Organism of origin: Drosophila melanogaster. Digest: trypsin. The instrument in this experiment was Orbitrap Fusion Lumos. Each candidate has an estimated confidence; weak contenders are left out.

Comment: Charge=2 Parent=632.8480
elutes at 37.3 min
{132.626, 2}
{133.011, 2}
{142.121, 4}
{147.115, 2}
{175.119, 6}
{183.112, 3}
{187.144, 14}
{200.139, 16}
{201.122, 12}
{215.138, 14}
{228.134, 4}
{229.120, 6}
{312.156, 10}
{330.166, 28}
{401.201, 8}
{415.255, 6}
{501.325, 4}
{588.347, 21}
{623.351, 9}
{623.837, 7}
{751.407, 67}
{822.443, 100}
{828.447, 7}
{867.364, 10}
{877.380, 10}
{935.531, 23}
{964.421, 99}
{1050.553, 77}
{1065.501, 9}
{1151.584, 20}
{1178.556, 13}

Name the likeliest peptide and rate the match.
* ITDIAYSQVVR (firm)

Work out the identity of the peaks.
y1 (175.119) | y5 (588.347) | y6 (751.407) | y7 (822.443) | y8 (935.531) | y9 (1050.553) | b2 (215.138) | b3 (330.166) | b3-18 (312.156) | a2 (187.144) | precursor-18(2+) (623.837) | int QV-28 (200.139) | int DI-28 (201.122) | int QV (228.134) | int DI (229.120) | int TDIA (401.201)

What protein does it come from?
AFG3 like matrix AAA peptidase subunit 2, isoform A (Afg3l2, Q8T4G5), residues 671 to 681.

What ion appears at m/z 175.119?
m/z 175.119 is identified as y1, representing the last residue (R), charge 1+.

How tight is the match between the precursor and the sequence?
Calculation gives m/z 632.8484, hence an error of -0.7 ppm.

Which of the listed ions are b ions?
b2 and b3.